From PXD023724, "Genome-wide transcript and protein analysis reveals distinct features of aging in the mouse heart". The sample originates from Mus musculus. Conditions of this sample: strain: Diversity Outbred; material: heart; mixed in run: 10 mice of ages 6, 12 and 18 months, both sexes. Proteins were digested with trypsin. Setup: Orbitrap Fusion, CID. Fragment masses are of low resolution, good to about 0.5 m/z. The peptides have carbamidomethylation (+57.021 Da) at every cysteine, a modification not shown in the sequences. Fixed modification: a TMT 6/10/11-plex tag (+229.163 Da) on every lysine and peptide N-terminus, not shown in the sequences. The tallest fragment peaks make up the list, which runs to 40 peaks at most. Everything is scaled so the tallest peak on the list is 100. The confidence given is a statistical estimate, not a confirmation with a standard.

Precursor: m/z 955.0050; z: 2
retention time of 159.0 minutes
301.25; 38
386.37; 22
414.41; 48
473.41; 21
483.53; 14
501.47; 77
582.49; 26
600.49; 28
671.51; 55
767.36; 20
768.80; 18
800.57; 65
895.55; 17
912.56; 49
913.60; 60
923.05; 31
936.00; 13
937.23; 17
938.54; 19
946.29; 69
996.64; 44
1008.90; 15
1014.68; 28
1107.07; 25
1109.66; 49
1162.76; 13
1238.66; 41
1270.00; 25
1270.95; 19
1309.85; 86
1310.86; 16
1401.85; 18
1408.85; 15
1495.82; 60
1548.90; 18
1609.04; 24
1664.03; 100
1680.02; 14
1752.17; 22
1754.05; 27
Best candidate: ALSVAELTQQMFDAR
Certainty: confident, 99%
Chemical formula: C80[13C]4H138N21[15N]O26S
Monoisotopic mass: 1907.9978 Da
Bond coverage: 12 of 14
Source protein: Tubulin beta-1 chain (Tubb1, A2AQ07)
Taxon: Mus musculus
Observed mass: 1907.995 Da
Residues the ladder does not order: Q10-M11, A14-R15
Matched peaks:
b(13) 1664.03
y(11) 1309.85
b(3) 501.47
precursor-18^2 946.29
b(6) 800.57
b(7) 913.60
y(13) 1495.82
b(5) 671.51
y(9) 1109.66
b(2) 414.41
y(8) 996.64
y(10) 1238.66
b(1) 301.25
b(8) 1014.68
b(4) 600.49
b(4)-18 582.49
y(14) 1609.04
a(2) 386.37
a(3) 473.41
y(6) 767.36
b(12) 1548.90
b(11) 1401.85
y(7) 895.55
y(11) 13C 1310.86
y(12) 1408.85
b(3)-18 483.53